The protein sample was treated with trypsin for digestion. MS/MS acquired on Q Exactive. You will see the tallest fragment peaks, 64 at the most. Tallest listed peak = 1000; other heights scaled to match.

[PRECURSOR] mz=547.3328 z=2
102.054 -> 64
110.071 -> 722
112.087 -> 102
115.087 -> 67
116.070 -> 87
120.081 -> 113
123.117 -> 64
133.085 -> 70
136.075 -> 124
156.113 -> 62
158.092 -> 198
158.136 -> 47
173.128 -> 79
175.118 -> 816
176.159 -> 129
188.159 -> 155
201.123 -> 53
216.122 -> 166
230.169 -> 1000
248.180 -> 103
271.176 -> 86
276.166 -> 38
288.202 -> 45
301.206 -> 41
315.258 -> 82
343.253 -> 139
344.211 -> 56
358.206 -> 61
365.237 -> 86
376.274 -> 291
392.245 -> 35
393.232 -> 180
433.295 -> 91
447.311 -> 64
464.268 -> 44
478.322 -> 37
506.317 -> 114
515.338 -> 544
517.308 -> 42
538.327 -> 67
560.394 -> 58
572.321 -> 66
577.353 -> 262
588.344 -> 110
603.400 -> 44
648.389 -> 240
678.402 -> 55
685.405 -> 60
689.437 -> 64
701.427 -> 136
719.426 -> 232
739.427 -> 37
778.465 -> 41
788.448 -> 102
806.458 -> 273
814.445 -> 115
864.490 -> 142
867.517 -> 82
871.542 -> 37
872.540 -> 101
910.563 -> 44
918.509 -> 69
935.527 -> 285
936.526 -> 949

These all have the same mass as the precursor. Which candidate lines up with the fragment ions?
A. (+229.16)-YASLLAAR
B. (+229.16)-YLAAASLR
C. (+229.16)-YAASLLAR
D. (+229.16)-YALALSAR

Final answer: B, (+229.16)-YLAAASLR. Matches among the b and y ions: 4 for A, 11 for B, 4 for C and 7 for D.

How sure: 99%
Marked peaks: y1 175.118; y2 288.202; y5 517.308; y6 588.344; y7 701.427; b1 393.232; b2 506.317; b3 577.353; b4 648.389; b5 719.426; b6 806.458; y1-NH3 158.092; y2-NH3 271.176; y3-NH3 358.206; b6-H2O 788.448; a1 365.237; a2 478.322; a6 778.465; prec-H2O++ 538.327; immonium R-NH3 112.087; immonium Y 136.075; intact tag 230.169